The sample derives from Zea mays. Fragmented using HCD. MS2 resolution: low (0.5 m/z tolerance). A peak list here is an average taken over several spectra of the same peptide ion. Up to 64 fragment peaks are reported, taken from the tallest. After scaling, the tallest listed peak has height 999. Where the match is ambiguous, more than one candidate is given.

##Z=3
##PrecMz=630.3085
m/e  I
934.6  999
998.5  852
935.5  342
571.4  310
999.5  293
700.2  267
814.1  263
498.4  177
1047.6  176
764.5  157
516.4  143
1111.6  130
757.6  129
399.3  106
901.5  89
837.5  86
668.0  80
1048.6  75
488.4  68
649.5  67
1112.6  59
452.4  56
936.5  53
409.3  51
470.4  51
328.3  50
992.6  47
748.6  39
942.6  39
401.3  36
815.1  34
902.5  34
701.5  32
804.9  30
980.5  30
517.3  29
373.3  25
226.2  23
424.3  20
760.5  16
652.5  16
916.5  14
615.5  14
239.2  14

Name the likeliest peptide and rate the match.
#1 YVLDTSVLPHEPESM[Oxidation]R, confident, 99%

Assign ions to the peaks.
409.3 y3 | 764.5 y6 | 901.5 y7 | 998.5 y8 | 1111.6 y9 | 649.5 y11^2 | 700.2 y12^2 | 757.6 y13^2 | 814.1 y14^2 | 980.5 y8-H2O | 748.6 y13-H2O^2 | 902.5 y7 iso1 | 999.5 y8 iso1 | 1112.6 y9 iso1